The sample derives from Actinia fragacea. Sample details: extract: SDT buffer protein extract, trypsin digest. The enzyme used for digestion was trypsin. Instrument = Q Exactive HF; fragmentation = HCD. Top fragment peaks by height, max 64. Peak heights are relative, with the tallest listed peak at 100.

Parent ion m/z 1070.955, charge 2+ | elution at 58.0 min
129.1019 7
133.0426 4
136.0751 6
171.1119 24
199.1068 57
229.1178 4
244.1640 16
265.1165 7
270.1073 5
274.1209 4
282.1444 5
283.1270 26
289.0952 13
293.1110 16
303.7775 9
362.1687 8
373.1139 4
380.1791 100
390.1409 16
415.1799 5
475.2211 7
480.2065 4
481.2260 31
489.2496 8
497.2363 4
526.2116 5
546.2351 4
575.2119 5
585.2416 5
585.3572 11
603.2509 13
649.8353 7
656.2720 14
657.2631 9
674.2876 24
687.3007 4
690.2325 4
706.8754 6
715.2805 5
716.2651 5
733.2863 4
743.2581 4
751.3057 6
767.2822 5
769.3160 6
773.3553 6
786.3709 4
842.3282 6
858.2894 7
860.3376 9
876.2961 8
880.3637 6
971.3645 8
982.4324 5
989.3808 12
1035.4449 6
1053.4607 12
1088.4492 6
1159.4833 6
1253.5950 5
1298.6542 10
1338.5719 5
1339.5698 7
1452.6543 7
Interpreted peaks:
mz,ion
283.1270,y2 +TY
380.1791,y3 +P
481.2260,y4 +T
769.3160,y6 +C(+57.02)Q
982.4324,y9 +GGV
1053.4607,y10 +A
229.1178,b2 +EV
415.1799,b4 +AD
716.2651,b7 +EGD
876.2961,b8 +C(+57.02)
989.3808,b9 +L
1088.4492,b10 +V
1159.4833,b11 +A
265.1165,y2-H2O
362.1687,y3-H2O
751.3057,y6-H2O
1035.4449,y10-H2O
282.1444,b3-H2O
526.2116,b5-H2O
858.2894,b8-H2O
971.3645,b9-H2O
171.1119,int. VA
199.1068,int. TP
274.1209,int. C(+57.02)L
289.0952,int. C(+57.02)Q
390.1409,int. C(+57.02)QT
133.0426,imm C(cam)
136.0751,imm Y
Suggested sequence: EVADEGDC(+57.02)LVAGGVC(+57.02)QTPTY - 0.99
Mods: carbamidomethylation on C8 and carbamidomethylation on C15 | Calculated mass: 2139.9089 Da | Intensity explained: 60%